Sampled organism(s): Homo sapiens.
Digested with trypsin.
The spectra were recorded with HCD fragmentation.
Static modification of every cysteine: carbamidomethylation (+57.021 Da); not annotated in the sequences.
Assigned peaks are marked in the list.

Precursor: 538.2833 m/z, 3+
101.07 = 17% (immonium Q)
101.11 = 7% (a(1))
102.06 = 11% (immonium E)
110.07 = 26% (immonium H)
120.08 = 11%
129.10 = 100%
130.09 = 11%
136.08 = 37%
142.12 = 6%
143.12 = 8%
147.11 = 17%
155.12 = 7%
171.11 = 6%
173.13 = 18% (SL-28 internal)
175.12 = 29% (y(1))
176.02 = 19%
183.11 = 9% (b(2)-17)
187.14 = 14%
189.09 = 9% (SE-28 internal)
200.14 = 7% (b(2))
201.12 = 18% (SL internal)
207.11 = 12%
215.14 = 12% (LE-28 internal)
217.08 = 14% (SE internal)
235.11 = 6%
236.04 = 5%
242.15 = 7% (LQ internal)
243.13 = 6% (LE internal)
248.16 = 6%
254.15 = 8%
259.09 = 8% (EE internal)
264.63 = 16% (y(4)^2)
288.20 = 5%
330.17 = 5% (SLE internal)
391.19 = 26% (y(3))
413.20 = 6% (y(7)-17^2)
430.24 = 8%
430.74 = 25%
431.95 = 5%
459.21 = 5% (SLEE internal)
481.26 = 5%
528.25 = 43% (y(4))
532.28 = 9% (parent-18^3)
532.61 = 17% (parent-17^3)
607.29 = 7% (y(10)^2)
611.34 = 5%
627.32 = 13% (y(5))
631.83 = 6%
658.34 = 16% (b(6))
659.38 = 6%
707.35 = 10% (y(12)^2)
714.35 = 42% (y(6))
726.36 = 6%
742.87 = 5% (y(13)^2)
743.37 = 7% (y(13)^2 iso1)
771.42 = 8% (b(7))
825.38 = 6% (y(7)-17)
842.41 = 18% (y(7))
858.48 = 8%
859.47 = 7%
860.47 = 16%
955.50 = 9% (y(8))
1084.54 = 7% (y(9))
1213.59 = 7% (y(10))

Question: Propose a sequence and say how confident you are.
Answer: KASLEELQSVHSER - 0.99

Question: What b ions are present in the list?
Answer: b2, b6 and b7.

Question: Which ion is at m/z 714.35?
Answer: m/z 714.35 is y(6): the last 6 residues (SVHSER), charge 1+.